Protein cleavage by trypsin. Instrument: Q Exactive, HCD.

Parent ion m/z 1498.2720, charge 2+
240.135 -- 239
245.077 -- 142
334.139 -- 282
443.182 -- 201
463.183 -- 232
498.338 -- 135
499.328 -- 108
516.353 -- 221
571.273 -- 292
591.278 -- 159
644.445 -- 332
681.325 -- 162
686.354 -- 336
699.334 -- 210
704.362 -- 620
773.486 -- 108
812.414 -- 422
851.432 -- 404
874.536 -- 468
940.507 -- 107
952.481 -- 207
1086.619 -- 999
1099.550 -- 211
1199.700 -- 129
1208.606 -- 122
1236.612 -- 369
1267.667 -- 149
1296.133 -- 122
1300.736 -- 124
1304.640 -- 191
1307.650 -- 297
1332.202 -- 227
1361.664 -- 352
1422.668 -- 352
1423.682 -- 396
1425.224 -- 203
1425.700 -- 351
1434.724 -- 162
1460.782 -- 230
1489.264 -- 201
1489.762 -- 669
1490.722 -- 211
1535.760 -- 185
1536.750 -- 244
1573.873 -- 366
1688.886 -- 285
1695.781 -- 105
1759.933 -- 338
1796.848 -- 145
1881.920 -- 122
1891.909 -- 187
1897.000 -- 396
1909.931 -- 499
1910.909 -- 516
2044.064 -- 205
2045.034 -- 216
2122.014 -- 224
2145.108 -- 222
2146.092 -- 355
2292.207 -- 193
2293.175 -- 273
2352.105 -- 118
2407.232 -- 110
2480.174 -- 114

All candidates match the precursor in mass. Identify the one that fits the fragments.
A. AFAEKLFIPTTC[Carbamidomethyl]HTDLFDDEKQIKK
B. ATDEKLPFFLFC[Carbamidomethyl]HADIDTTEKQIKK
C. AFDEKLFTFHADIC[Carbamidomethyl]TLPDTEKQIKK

It's C: AFDEKLFTFHADIC[Carbamidomethyl]TLPDTEKQIKK. Compare the matched b and y ions: 7 for A, 9 for B and 34 for C.

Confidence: confident
Peaks accounted for:
m/z 1086.62: y9
m/z 1489.76: precursor-NH3^2+
m/z 704.36: b6
m/z 1909.93: b16
m/z 874.54: y7
m/z 851.43: b7
m/z 1423.68: b12 isotope
m/z 1897.00: y16
m/z 1236.61: b10
m/z 1573.87: y13
m/z 1422.67: b12
m/z 1759.93: y15
m/z 686.35: b6-H2O
m/z 644.45: y5
m/z 1307.65: b11
m/z 571.27: internal PDTEK
m/z 1688.89: y14
m/z 334.14: b3
m/z 1536.75: b13 isotope
m/z 463.18: b4
m/z 1460.78: y12
m/z 2122.01: b18
m/z 2145.11: y18
m/z 516.35: y4
m/z 1099.55: b9
m/z 699.33: internal PDTEKQ
m/z 952.48: b8
m/z 2044.06: y17
m/z 1425.22: b24^2+
m/z 1489.26: precursor-H2O^2+
m/z 443.18: internal PDTE
m/z 2292.21: y19
m/z 1304.64: b22^2+
m/z 1891.91: b16-H2O
m/z 1535.76: b13
m/z 591.28: b5
m/z 1796.85: b15
m/z 245.08: internal DE
m/z 498.34: y4-H2O
m/z 1199.70: y10
m/z 1300.74: y11
m/z 1208.61: a10
m/z 1296.13: b22-NH3^2+
m/z 1881.92: a16
m/z 2352.11: b20
m/z 2480.17: b21
m/z 499.33: y4-NH3
m/z 773.49: y6
m/z 1695.78: b14